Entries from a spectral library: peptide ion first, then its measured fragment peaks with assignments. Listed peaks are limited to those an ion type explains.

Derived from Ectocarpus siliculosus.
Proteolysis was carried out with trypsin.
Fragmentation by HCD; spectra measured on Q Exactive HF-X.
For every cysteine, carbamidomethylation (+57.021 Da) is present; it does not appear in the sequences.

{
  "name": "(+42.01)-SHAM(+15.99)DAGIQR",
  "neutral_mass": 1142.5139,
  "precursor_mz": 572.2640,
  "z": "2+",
  "productMz": [877.4201, 813.4201, 806.3821, 742.3854, 659.3480, 600.2066, 563.2592, 544.3217, 540.2653, 536.2092, 507.7441, 475.7445, 473.2823, 338.1460, 320.1355, 310.1507, 303.1776, 286.1505, 267.1090, 249.0982, 242.1504, 239.1136, 209.1037, 175.1191, 158.0925, 112.0870, 110.0717, 101.0714, 86.0970],
  "rel": [293, 462, 214, 428, 226, 59, 112, 434, 568, 65, 403, 336, 109, 392, 64, 81, 84, 77, 855, 421, 77, 137, 140, 1000, 119, 90, 809, 84, 164],
  "assignment": ["y8+", "y8-CH4SO+", "y7+", "y7-CH4SO+", "y6+", "b5+", "prec-H2O++", "y5+", "prec-CH4SO++", "b5-CH4SO+", "y9++", "y9-CH4SO++", "y4+", "b3+", "b3-H2O+", "a3+", "y2+", "y2-NH3+", "b2+", "b2-H2O+", "internal IQ", "a2+", "internal HA", "y1+", "y1-NH3+", "imm. R-NH3", "imm. H", "imm. Q", "imm. L/I"]
}
Confidence: 99%

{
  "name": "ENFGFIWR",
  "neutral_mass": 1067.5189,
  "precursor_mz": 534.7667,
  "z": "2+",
  "productMz": [825.4410, 678.3727, 621.3514, 603.3386, 474.2830, 430.1725, 373.1503, 361.1981, 352.1646, 344.1745, 244.0928, 227.0649, 226.0826, 216.0979, 205.0973, 177.1023, 175.1192, 159.0919, 120.0812, 102.0555, 86.0971, 84.0452],
  "rel": [293, 620, 294, 39, 421, 171, 117, 419, 32, 98, 248, 44, 297, 62, 55, 40, 354, 147, 1000, 167, 353, 145],
  "assignment": ["y6+", "y5+", "y4+", "y4-H2O+", "y3+", "b4-H2O+", "b3-H2O+", "y2+", "internal FGF", "y2-NH3+", "b2+", "b2-NH3+", "b2-H2O+", "a2+", "internal FG", "internal FG-CO", "y1+", "imm. W", "imm. F", "a1+", "imm. L/I", "imm. E-H2O"]
}
Confidence: 99%